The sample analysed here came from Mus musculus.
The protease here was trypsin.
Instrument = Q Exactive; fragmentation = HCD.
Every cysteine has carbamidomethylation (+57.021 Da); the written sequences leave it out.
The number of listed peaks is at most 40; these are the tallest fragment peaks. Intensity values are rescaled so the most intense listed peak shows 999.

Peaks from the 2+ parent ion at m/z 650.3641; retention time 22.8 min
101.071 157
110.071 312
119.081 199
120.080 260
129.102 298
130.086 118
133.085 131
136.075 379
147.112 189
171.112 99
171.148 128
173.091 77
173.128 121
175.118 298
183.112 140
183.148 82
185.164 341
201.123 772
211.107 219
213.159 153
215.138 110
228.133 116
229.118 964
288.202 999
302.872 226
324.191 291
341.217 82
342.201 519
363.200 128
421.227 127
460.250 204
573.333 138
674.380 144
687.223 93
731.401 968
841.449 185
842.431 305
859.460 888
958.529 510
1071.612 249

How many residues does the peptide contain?
A total of 12 residues.

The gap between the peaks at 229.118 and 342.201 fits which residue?
Observed 113.083, residue mass 113.084, matched to leucine or isoleucine (L/I).

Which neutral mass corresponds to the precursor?
Neutral mass = 2 × (m/z − 1.00728) = 1298.714 Da.

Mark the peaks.
y1 +R 175.12; y2 +L 288.20; y4 +GD 460.25; y5 +I 573.33; y6 +T 674.38; y7 +G 731.40; y8 +Q 859.46; y9 +V 958.53; y10 +L 1071.61; b2 +EV 229.12; b3 +L 342.20; y8-H2O 841.45; y8-NH3 842.43; y8-H2O 2+ 421.23; b2-H2O 211.11; b3-H2O 324.19; a2 201.12; IG internal 171.11; VL-CO internal 185.16; VL internal 213.16; TI internal 215.14; VQ internal 228.13; LVQ internal 341.22; immonium Q 101.07

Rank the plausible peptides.
1) EVLVQGTIGDLR (99%)

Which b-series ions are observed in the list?
b2 and b3.